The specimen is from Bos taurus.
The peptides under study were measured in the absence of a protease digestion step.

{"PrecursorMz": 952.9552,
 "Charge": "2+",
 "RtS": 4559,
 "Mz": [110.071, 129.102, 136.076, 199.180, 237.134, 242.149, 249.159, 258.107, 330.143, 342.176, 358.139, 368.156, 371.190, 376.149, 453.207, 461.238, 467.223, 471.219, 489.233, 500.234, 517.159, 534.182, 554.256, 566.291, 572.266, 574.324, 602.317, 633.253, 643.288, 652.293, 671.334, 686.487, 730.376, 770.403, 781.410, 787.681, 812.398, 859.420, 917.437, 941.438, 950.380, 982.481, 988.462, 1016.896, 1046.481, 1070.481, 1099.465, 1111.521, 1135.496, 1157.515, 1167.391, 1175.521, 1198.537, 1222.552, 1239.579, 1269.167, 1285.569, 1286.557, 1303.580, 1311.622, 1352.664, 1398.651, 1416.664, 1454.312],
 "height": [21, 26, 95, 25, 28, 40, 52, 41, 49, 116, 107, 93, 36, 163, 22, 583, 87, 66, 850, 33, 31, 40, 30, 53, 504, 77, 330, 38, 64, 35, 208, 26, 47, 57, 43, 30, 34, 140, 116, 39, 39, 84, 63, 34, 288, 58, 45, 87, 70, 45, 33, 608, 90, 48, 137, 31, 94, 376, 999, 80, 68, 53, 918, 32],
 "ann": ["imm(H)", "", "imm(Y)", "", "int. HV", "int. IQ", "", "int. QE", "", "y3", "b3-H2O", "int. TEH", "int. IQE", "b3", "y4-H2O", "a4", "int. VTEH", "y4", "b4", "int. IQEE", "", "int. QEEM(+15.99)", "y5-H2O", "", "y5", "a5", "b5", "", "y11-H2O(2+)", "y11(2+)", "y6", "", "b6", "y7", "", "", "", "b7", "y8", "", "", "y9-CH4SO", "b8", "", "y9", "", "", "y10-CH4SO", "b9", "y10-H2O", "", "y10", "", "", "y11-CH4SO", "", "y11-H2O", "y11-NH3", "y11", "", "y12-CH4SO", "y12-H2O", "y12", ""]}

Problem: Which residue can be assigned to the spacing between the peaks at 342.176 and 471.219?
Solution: Delta = 129.043; match: glutamate (E) (residue mass 129.043).

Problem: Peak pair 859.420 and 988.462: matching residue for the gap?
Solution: Subtraction gives 129.042, which matches the residue mass of glutamate (E) (129.043).

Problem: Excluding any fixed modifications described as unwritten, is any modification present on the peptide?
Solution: Yes. On the peptide: cyclisation to pyroglutamate on the N-terminus and oxidation on M9.

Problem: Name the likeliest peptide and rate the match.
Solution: (-17.03)-QTYIIQEEM(+15.99)VVTEHVS [99%]

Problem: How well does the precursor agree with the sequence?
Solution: Expected m/z 952.9509; deviation +4.5 ppm.

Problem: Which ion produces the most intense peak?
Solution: m/z 1303.580: y11, the last 11 residues (QEEMVVTEHVS), charge 1+.

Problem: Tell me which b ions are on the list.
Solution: b3, b4, b5, b6, b7, b8 and b9.